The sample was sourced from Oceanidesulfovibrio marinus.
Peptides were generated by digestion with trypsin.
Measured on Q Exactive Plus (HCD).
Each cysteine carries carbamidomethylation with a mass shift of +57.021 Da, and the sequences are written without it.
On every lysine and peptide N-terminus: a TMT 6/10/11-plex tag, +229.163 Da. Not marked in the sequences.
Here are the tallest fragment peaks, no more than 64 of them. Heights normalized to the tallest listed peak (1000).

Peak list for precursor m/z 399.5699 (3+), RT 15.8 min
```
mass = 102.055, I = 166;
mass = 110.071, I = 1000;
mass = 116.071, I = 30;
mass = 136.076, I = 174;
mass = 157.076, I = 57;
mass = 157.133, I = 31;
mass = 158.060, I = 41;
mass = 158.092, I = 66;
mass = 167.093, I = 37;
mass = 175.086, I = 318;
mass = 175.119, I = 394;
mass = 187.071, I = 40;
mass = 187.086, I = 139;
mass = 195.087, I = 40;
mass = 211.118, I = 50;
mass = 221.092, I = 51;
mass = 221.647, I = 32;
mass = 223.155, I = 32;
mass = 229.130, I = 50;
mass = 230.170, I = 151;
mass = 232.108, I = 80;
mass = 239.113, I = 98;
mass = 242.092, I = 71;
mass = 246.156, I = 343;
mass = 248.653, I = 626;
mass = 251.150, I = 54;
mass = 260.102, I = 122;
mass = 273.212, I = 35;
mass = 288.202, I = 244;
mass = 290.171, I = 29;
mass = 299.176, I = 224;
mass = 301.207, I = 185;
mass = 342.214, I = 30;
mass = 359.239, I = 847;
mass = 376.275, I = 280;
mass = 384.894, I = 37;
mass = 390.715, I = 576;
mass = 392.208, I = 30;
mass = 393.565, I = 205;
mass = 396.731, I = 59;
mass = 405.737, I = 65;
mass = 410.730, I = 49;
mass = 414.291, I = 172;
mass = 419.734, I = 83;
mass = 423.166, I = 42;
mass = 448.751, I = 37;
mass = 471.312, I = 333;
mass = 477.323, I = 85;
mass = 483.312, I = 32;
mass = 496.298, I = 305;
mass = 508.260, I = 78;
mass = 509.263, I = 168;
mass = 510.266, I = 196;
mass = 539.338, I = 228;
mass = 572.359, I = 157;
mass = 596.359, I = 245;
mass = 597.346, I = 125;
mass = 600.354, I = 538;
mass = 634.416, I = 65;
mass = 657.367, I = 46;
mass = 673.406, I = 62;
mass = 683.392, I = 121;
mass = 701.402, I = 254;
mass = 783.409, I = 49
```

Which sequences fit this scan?
ALGETHLAR
Confidence: 99%
Alternative assignments: none close

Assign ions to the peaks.
102.055  imm E
110.071  imm H
158.092  y1-17
175.119  y1
187.071  internal-GE
211.118  internal-TH-28
223.155  internal-HL-28
229.130  y2-17
230.170  intact tag
239.113  internal-TH
246.156  y2
248.653  y4(2+)
251.150  internal-HL
273.212  a1
290.171  y5-18(2+)
299.176  y5(2+)
301.207  b1
342.214  y3-17
359.239  y3
392.208  y7(2+)
393.565  precursor-18(3+)
410.730  b6-18(2+)
414.291  b2
419.734  b6(2+)
448.751  y8(2+)
471.312  b3
496.298  y4
572.359  a4
597.346  y5
600.354  b4
673.406  a5
683.392  b5-18
701.402  b5
783.409  y7

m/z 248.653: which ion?
The peak at m/z 248.653 is the ion y4(2+), which here means the last 4 residues (HLAR), charge 2+.

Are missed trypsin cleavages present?
No, none.

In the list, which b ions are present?
b1, b2, b3, b4, b5 and b6.

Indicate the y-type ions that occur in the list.
y1, y2, y3, y4, y5, y7 and y8.